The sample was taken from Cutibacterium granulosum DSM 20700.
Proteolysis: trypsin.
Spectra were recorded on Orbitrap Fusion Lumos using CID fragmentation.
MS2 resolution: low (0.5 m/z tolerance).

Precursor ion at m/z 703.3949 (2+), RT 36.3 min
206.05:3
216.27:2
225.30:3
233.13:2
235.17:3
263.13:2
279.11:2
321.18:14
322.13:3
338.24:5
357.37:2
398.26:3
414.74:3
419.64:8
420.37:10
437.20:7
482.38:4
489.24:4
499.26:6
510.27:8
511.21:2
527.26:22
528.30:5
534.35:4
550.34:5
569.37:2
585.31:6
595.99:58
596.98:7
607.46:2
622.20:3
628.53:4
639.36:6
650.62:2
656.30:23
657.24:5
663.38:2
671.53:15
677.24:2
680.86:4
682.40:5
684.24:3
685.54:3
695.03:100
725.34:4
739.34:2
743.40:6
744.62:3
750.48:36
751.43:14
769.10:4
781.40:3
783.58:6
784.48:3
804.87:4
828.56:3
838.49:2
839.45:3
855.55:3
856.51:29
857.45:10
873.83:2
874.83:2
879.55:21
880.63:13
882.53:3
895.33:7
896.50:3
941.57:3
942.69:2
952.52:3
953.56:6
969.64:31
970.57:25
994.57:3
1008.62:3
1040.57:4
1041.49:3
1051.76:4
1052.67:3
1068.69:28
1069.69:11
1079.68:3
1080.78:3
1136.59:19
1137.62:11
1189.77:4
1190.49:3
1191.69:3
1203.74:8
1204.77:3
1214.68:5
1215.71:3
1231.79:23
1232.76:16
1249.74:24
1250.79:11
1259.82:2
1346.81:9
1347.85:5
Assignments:
338.24  y2+
437.20  y3+
550.34  y4+
663.38  y5+
750.48  y6+
879.55  y7+
1008.62  y8+
1079.68  y9+
1136.59  y10+
1249.74  y11+
398.26  b4+
527.26  b5+
656.30  b6+
743.40  b7+
856.51  b8+
969.64  b9+
1068.69  b10+
1231.79  b11+
321.18  y2-NH3+
510.27  b5-NH3+
639.36  b6-NH3+
725.34  b7-H2O+
838.49  b8-H2O+
839.45  b8-NH3+
952.52  b9-NH3+
1214.68  b11-NH3+
499.26  a5+
828.56  a8+
941.57  a9+
1203.74  a11+
420.37  y3-NH3+ or b8-NH3++
511.21  b5-NH3+ isotope
528.30  b5+ isotope
657.24  b6+ isotope
751.43  y6+ isotope
857.45  b8+ isotope
880.63  y7+ isotope
970.57  b9+ isotope
1069.69  b10+ isotope
1137.62  y10+ isotope
1215.71  b11-NH3+ isotope
1232.76  b11+ isotope
1250.79  y11+ isotope
Sequences that fit:
1. RLGAEESIIVYR, probability 99%
Chemical formula: C62H104N18O19
Monoisotopic mass: 1404.7725 Da
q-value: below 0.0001
Order not shown by the fragments: none